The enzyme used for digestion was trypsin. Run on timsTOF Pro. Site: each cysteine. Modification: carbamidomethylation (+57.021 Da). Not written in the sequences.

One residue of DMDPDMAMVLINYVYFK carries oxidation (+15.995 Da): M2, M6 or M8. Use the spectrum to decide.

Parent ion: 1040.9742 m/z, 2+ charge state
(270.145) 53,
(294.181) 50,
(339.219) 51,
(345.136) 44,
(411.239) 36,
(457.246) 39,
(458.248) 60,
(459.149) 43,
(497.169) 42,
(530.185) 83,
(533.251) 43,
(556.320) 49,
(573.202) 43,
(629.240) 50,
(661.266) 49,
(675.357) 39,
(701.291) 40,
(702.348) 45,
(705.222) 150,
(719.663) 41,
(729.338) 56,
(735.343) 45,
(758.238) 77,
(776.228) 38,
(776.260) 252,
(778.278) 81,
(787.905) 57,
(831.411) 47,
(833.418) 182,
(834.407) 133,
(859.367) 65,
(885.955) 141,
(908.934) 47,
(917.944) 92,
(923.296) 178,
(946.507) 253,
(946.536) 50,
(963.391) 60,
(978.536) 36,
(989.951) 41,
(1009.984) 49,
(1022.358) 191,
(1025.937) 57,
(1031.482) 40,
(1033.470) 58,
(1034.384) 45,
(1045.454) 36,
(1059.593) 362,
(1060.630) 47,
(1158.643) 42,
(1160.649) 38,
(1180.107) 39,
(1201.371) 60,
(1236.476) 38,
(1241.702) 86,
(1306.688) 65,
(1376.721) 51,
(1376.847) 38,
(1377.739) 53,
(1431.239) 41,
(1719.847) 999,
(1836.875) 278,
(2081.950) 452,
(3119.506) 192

Result: site M8, DMDPDMAM(+15.99)VLINYVYFK. What is seen for b6+ at 705.222, b7+ at 776.260 and y11+ at 1376.721 fits M8 and does not fit M6. Agreement with b6+ at 705.222, b7+ at 776.260 and y14+ at 1719.847 is found for M8 but not for M2.

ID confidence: secure, 99%
Explained peaks: y2+ +FK = 294.181, y3+ +Y = 457.246, y4+ +V = 556.320, y6+ +NY = 833.418, y7+ +I = 946.507, y8+ +L = 1059.593, y9+ +V = 1158.643, y11+ +AM(+15.99) = 1376.721, y14+ +PDM = 1719.847, y15++ +D = 917.944, b4+ = 459.149, b6+ +DM = 705.222, b7+ +A = 776.260, b8+ +M(+15.99) = 923.296, b9+ +V = 1022.358, y5-NH3+ = 702.348, y15-H2O++ = 908.934, b7-H2O+ = 758.238, int(PDMAM(+15.99)V) = 661.266